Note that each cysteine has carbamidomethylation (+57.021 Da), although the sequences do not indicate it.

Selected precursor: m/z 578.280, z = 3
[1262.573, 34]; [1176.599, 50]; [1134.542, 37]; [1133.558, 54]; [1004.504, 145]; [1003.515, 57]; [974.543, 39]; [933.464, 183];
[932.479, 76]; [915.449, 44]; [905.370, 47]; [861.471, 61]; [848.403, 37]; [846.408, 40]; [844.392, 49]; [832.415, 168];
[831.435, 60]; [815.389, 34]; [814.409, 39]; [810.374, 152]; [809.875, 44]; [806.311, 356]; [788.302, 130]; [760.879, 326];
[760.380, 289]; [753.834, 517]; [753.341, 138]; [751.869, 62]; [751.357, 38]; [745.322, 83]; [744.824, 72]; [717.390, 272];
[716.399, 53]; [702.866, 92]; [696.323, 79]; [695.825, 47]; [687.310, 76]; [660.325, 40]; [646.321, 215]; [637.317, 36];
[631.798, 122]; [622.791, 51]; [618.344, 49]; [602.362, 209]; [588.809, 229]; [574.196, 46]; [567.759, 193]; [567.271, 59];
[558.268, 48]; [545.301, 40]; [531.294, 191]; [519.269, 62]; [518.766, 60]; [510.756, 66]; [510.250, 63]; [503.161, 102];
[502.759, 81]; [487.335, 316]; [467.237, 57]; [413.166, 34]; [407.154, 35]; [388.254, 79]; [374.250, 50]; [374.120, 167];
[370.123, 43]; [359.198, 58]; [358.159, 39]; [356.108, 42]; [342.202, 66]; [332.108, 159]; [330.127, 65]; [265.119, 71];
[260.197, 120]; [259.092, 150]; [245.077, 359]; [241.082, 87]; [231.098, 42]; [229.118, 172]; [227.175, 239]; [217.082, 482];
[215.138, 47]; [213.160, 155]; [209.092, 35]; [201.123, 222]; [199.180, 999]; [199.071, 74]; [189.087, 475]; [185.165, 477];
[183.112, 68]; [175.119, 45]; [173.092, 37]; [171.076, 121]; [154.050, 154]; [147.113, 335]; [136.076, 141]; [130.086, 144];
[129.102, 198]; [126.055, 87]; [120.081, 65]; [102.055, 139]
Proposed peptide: LLDEEEATDN[Deamidated]DLRAK (high)
Modified residues: deamidation on N10
Elemental formula: C71H117N19O31
Calculated monoisotopic mass: 1731.8163 Da
Bond coverage: 13 of 14
Source protein: Programmed cell death 6-interacting protein (PDCD6IP, Q8WUM4)
Organism: Homo sapiens
Observed mass: 1731.818 Da
Order taken from the database: R13-A14
Matched peaks:
147.113 y(1)
374.250 y(3)
487.335 y(4)
602.362 y(5)
717.390 y(6)
359.198 y(6)^2
832.415 y(7)
933.464 y(8)
467.237 y(8)^2
1004.504 y(9)
502.759 y(9)^2
1133.558 y(10)
567.271 y(10)^2
1262.573 y(11)
631.798 y(11)^2
696.323 y(12)^2
753.834 y(13)^2
810.374 y(14)^2
227.175 b(2)
342.202 b(3)
129.102 y(1)-18
130.086 y(1)-17
201.123 y(2)-17
814.409 y(7)-18
815.389 y(7)-17
915.449 y(8)-18
558.268 y(10)-18^2
622.791 y(11)-18^2
687.310 y(12)-18^2
744.824 y(13)-18^2
745.322 y(13)-17^2
199.180 a(2)
330.127 int. EEA
332.108 int. TDN[Deamidated]
356.108 int. DEE-18
358.159 int. LDE
374.120 int. DEE
503.161 int. DEEE
102.055 E immonium

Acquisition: The material is from Homo sapiens. FFPE tissue protein extraction, FASP digestion, Super-SILAC heavy standard spike-in, SAX fractionation into six fractions, LC-MS/MS on Q Exactive. Experimental condition: material: prostate tissue, formalin-fixed paraffin-embedded; method: Super-SILAC spike-in standard, SAX fractionation, Q Exactive; extract: whole cell protein extract, FASP digest. Proteins were proteolysed with trypsin. MS/MS fragmentation: HCD.